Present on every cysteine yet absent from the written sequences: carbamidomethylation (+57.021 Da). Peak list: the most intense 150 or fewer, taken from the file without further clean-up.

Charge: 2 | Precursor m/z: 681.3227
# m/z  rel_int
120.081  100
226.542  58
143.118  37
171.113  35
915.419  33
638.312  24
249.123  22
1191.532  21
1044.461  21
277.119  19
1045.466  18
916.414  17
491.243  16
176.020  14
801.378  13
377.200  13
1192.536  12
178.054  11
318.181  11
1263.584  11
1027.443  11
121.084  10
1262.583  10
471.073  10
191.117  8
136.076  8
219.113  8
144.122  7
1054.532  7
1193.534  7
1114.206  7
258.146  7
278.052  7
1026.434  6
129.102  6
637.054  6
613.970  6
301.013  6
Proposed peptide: VAFENYFNTEK [99%]
Modified residues: none
Molecular formula: C63H88N14O20
Theoretical neutral mass: 1360.6299 Da
Share of listed intensity explained: 72%
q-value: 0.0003
Protein match: Prepilin-type N-terminal cleavage/methylation domain-containing protein (Ferpe_0619, H9UB55)
Taxon: Fervidobacterium pennivorans
Stretches of unproven order: V1-A2, T9-K11
Peak identities: y3+ 377.20, y4+ 491.24, y5+ 638.31, y6+ 801.38, y7+ 915.42, y8+ 1044.46, y9+ 1191.53, b2+ 171.11, b3+ 318.18, y1-H2O+ 129.10, y2-H2O+ 258.15, y8-NH3+ 1027.44, a2+ 143.12, AF-CO internal 191.12, AF internal 219.11, FE-CO internal 249.12, FE internal 277.12, imm. F 120.08, imm. Y 136.08, imm. F iso1 121.08, a2+ iso1 144.12, y8+ iso1 1045.47, y9+ iso1 1192.54, y9+ iso2 1193.53

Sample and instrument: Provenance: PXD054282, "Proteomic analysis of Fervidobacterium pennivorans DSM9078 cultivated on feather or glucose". Species of origin: Fervidobacterium pennivorans DSM 9078. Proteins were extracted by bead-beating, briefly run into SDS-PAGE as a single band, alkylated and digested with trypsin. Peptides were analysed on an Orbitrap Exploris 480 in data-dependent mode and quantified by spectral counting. The sample: strain: DSM 9078; genome: CP003260. Digestion enzyme: trypsin. The peptides were measured on Orbitrap Exploris 480.